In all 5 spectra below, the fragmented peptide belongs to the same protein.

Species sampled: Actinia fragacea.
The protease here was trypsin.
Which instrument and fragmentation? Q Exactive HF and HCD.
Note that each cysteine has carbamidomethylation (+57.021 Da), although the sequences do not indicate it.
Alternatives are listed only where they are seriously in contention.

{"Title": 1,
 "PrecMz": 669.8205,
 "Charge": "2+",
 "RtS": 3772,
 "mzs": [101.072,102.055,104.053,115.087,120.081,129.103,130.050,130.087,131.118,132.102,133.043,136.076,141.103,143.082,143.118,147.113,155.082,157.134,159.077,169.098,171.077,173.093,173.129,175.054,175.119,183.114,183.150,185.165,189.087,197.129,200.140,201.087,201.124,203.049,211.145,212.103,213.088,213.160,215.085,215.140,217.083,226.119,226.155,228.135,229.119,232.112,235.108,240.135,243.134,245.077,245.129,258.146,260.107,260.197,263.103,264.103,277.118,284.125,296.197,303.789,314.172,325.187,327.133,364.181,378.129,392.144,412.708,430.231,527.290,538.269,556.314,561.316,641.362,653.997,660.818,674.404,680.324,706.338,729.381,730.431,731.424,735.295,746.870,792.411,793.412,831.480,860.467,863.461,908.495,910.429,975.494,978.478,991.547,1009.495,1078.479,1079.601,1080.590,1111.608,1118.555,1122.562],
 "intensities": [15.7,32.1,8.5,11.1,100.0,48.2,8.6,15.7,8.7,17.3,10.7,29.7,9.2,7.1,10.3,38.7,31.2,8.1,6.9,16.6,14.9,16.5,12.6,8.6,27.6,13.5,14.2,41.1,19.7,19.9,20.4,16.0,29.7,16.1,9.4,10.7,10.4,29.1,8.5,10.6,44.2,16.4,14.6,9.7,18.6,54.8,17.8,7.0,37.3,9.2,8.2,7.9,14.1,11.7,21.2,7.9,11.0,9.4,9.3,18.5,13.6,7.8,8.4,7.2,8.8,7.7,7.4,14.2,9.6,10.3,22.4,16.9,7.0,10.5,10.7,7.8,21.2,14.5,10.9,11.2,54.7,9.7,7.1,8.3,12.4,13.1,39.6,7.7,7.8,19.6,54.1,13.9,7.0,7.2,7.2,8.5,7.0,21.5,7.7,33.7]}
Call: TDFDEGLCLLR
Confidence in the match: confident, 99%
Lower-ranked matches: none
Interpreted peaks:
120.081,imm(F)
731.424,y6
975.494,y8
217.083,b2
860.467,y7
1122.562,y9
102.055,imm(E)
175.119,y1
189.087,a2
561.316,y4
660.818,precursor-H2O++
133.043,imm(C(cam))
378.129,internal-DFD
674.404,y5
392.144,internal-FDE

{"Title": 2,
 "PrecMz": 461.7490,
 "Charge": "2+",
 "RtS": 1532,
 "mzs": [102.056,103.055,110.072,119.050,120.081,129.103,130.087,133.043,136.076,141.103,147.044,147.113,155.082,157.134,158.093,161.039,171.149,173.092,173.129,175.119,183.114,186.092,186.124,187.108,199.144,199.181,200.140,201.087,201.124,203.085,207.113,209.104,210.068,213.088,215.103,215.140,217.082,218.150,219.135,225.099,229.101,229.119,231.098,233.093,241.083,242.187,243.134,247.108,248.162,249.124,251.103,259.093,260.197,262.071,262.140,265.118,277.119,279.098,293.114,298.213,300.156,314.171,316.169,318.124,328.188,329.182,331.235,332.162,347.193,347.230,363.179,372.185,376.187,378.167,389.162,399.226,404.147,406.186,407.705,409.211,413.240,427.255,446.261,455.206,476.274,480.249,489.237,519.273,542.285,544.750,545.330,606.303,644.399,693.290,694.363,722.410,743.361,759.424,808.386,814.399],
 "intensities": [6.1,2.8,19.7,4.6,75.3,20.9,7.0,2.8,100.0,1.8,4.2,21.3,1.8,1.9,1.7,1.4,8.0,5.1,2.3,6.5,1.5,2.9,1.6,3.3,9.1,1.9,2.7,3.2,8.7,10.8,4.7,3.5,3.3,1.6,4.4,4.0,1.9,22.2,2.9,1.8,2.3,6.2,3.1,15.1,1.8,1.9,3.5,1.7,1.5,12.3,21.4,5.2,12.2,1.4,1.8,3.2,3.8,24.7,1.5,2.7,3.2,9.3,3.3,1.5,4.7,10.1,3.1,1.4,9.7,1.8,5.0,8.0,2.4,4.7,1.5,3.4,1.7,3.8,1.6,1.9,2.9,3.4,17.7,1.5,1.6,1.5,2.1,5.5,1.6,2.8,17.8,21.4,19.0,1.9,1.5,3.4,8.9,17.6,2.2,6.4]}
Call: YDVVVEAK
Confidence in the match: confident, 99%
Lower-ranked matches: none
Interpreted peaks:
136.076,imm(Y)
279.098,b2
218.150,y2
251.103,a2
147.113,y1
129.103,y1-H2O
644.399,y6
545.330,y5
446.261,y4
759.424,y7
329.182,y3-H2O
347.193,y3
314.171,internal-DVV
199.144,internal-VV
201.124,y2-NH3
171.149,internal-VV-CO
130.087,y1-NH3
229.119,internal-VE
102.056,imm(E)
173.092,internal-EA-CO
328.188,internal-VVE
378.167,b3
215.103,internal-DV
399.226,internal-VVEA
427.255,internal-VVVE
187.108,internal-DV-CO
201.087,internal-EA
300.156,internal-VEA
413.240,internal-DVVV
200.140,y2-H2O
298.213,internal-VVV

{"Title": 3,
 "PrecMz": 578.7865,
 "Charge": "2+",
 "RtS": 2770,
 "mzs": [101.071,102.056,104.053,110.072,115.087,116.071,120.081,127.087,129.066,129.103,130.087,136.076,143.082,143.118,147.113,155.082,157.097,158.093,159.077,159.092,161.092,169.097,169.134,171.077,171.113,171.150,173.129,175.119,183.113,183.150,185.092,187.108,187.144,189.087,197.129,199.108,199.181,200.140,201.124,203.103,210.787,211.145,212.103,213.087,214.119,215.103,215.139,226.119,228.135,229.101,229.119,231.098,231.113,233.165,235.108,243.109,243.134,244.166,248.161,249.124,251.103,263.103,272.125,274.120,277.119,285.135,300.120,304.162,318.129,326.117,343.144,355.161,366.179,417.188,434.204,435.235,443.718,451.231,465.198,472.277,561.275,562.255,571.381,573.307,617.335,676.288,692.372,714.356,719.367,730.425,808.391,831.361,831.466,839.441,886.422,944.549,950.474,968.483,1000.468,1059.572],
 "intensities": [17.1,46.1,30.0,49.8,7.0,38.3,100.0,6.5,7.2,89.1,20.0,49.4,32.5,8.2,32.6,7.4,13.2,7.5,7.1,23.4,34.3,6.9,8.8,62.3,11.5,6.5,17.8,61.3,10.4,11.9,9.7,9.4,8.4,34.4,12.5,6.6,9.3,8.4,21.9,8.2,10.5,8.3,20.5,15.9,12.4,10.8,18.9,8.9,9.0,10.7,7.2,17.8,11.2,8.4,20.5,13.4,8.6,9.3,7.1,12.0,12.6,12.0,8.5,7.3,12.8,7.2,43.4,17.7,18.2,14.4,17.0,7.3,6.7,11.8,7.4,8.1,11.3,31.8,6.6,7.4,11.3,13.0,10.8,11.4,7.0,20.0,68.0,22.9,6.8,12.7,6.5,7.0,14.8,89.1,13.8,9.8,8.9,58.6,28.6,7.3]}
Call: STEFLQFER
Confidence in the match: confident, 99%
Lower-ranked matches: none
Interpreted peaks:
120.081,imm(F)
839.441,y6
692.372,y5
171.077,b2-H2O
175.119,y1
968.483,y7
102.056,imm(E)
300.120,b3-H2O
189.087,b2
161.092,a2
451.231,y3
318.129,b3
304.162,y2
101.071,imm(Q)
561.275,y4-H2O
950.474,y7-H2O
158.093,y1-NH3
434.204,y3-NH3
465.198,b4

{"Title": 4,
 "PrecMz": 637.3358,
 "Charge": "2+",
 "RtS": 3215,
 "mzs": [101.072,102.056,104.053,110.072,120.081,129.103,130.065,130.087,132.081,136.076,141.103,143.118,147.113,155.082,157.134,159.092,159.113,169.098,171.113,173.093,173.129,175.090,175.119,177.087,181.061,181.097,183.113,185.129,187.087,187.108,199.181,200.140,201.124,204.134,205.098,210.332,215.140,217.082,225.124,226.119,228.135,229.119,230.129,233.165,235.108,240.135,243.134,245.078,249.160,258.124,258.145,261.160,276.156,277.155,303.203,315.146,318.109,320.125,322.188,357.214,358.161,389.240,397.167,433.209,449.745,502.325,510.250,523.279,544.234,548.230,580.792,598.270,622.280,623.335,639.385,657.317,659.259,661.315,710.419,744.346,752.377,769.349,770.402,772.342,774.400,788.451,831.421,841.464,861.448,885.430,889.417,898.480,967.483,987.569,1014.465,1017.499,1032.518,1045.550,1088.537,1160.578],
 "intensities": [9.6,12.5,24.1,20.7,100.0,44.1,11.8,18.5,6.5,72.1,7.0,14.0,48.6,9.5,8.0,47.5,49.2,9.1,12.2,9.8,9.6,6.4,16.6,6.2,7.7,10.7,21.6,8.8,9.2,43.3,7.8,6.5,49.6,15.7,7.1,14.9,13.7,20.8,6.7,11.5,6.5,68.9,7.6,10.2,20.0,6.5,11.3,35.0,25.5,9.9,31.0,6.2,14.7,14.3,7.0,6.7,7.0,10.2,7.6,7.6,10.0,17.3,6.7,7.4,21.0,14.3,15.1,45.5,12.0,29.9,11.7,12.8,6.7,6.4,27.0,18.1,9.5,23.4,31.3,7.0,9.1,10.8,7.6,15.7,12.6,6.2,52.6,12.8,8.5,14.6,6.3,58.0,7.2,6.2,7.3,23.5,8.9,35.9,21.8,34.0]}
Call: IDFGMAHILEK
Confidence in the match: confident, 99%
Lower-ranked matches: none
Interpreted peaks:
120.081,imm(F)
229.119,b2
898.480,y8
201.124,a2
147.113,y1
523.279,y9++
129.103,y1-H2O
1045.550,y9
1160.578,y10
710.419,y6
258.145,y2-H2O
639.385,y5
104.053,imm(M)
449.745,y8++
110.072,imm(H)
130.087,y1-NH3
389.240,y3
772.342,b7
276.156,y2
885.430,b8
502.325,y4
841.464,y7
102.056,imm(E)
580.792,y10++
320.125,internal-DFG
322.188,internal-AHI
433.209,b4
744.346,a7
397.167,internal-GMAH

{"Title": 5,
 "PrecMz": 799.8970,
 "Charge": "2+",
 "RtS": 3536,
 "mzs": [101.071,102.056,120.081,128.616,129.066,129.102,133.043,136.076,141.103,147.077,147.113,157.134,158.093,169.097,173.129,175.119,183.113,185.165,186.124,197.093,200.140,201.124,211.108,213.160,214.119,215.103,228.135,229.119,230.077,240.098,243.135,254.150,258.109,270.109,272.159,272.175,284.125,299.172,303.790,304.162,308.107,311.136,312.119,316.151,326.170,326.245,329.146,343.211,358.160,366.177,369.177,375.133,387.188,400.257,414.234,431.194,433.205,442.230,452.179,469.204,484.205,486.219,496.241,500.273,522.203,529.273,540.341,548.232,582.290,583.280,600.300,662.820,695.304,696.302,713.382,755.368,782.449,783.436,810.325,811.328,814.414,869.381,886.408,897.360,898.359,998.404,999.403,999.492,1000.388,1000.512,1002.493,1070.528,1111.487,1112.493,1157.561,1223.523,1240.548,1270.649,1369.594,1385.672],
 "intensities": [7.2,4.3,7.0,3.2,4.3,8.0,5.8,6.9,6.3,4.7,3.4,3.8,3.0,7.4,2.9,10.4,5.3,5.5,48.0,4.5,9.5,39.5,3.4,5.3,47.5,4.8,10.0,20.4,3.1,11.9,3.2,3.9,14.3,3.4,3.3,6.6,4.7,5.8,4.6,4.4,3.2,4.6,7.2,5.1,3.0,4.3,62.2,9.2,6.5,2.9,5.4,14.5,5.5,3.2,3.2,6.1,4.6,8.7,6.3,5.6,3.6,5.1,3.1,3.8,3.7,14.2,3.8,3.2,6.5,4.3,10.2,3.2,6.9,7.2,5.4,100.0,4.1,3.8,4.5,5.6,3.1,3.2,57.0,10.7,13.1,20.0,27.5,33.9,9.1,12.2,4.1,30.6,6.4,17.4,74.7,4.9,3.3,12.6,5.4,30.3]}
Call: NVDISALMPEGEAPR
Confidence in the match: confident, 99%
Lower-ranked matches: none
Interpreted peaks:
755.368,y7
1157.561,y11
329.146,b3
886.408,y8
186.124,a2
214.119,b2
201.124,internal-IS
999.492,y9
1070.528,b10
1385.672,y13
229.119,internal-DI
258.109,internal-GEA
529.273,y5
1270.649,y12
240.098,internal-GEA-H2O
175.119,y1
600.300,b6
343.211,y3
442.230,b4
169.097,internal-AP
312.119,b3-NH3
272.175,y2
582.290,b6-H2O
141.103,internal-AP-CO
387.188,internal-DISA
713.382,b7
183.113,internal-IS-H2O
316.151,internal-DIS
215.103,internal-VD
284.125,internal-PEG
311.136,b3-H2O
197.093,b2-NH3
102.056,imm(E)
583.280,b6-NH3
254.150,internal-ISA-H2O
484.205,internal-PEGEA
272.159,internal-ISA
414.234,a4
869.381,y8-NH3
158.093,y1-NH3
173.129,internal-IS-CO

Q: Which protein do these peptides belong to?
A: Titin-like isoform X3 (LOC116288075, A0A6P8HDK5, Actinia tenebrosa).